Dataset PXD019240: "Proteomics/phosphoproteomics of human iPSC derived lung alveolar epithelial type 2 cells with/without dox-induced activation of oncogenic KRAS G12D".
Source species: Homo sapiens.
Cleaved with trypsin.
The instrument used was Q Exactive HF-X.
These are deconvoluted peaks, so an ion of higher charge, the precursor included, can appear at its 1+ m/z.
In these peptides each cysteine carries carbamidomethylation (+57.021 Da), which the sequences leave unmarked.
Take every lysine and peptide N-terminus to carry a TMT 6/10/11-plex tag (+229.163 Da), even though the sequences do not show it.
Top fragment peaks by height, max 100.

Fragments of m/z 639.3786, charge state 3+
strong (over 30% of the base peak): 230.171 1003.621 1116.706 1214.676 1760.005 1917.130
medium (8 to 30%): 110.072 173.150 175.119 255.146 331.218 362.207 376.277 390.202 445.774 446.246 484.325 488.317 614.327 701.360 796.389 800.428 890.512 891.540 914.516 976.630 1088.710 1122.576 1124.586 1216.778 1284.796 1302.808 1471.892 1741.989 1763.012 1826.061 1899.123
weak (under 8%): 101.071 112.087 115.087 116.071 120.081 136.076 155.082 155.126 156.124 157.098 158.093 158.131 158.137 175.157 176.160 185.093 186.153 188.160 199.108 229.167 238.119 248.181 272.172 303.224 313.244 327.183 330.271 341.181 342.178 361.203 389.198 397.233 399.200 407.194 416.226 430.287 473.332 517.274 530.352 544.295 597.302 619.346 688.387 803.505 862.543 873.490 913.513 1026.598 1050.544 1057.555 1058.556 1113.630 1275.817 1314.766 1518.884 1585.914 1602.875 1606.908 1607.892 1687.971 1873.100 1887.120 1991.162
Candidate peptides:
  TDKSILVSPTGPSR, 0.95
Chemical formula: C78[13C]8H148N20[15N]2O26; Explained intensity: 35%; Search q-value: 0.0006; Source protein: Ribosomal RNA processing protein 1 homolog B (RRP1B, Q14684); Protein positions: 699-712; Protein's organism: Homo sapiens; Observed mass: 1915.114 Da; Order taken from the database: G11-S13
Fragment matches: 112.087 R-NH3 immonium | 158.093 y(1)-NH3 | 175.119 y(1) | 230.171 whole tag | 303.224 a(1) | 331.218 b(1) | 342.178 y(3)-NH3 | 399.200 y(4)-NH3 | 416.226 y(4) | 445.774 b(4)++ | 446.246 b(2) | 517.274 y(5) | 597.302 y(6)-NH3 | 614.327 y(6) | 701.360 y(7) | 800.428 y(8) | 803.505 b(3) | 913.513 y(9) | 1003.621 b(5) | 1026.598 y(10) | 1088.710 a(6) | 1113.630 y(11) | 1116.706 b(6) | 1284.796 b(8)-H2O | 1302.808 b(8) | 1585.914 y(13)